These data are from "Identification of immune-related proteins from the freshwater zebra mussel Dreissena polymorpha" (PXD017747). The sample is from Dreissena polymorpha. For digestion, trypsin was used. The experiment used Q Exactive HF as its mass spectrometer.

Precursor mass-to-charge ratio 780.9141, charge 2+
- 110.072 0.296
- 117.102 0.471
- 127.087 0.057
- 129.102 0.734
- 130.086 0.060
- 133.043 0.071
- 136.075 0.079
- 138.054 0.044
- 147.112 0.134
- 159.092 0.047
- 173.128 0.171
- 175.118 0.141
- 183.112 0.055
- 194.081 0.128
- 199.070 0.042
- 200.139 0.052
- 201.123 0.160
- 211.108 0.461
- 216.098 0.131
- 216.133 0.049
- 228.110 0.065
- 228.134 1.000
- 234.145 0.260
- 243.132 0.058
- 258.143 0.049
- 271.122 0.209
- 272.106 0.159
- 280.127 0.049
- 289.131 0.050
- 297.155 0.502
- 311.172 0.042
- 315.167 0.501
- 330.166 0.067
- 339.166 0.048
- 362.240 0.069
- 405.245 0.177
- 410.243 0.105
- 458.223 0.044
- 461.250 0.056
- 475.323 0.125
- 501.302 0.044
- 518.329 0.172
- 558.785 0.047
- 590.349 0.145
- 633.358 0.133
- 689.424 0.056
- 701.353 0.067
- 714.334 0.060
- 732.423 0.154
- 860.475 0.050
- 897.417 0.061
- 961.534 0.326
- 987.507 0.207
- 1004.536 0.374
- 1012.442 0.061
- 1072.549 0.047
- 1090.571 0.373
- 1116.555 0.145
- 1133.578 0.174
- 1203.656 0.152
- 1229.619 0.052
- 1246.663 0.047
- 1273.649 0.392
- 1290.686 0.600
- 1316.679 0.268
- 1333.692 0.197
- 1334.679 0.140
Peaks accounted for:
y1 147.11
y9 1004.54
y10 1133.58
y11 1246.66
y12 1333.69
b2 228.13
b3 315.17
y1-H2O 129.10
y1-NH3 130.09
y9-NH3 987.51
y10-NH3 1116.56
y10-NH3++ 558.79
y12-NH3 1316.68
b2-NH3 211.11
b3-H2O 297.16
b4-H2O 410.24
a2 200.14
int SLE 330.17
int QSLE 458.22
Leading candidate: VQSLEGTQADLK[+43.0058]TK [toss-up]
Neutral mass: 1559.814 Da